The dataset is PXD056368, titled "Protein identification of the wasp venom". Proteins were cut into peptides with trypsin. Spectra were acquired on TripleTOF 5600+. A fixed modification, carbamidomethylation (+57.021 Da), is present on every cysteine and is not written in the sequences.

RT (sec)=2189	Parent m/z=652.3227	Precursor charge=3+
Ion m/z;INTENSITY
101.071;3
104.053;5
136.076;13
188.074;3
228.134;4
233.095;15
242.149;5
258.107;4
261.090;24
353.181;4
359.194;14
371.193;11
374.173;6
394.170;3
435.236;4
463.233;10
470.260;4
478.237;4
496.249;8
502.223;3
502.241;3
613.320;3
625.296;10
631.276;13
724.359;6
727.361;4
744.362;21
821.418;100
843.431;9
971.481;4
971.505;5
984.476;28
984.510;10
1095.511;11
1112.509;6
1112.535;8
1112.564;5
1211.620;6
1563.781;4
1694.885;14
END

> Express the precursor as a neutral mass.
The expression (m/z − 1.00728) × 3 evaluates to 1953.946 Da.

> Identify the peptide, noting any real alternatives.
MELQELVQYPVEHPDK 99%

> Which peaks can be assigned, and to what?
101.071 imm Q
104.053 imm M
136.076 imm Y
228.134 int VQ
233.095 a2
242.149 int LQ
258.107 int QE
261.090 b2
353.181 int ELQ-18
359.194 y3
371.193 int ELQ
374.173 b3
463.233 int PVEH
470.260 int QELV
478.237 y4-18
496.249 y4
502.241 b4
625.296 y5
631.276 b5
724.359 y6
727.361 y12^2
744.362 b6
821.418 y7
843.431 b7
971.481 b8
984.476 y8
1095.511 y9-17
1112.535 y9
1211.620 y10
1563.781 y13-18
1694.885 y14

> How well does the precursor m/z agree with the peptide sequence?
We calculate m/z 652.3241, so the error is -2.2 ppm.

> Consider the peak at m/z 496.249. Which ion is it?
m/z 496.249: y4, the last 4 residues (HPDK), charge 1+.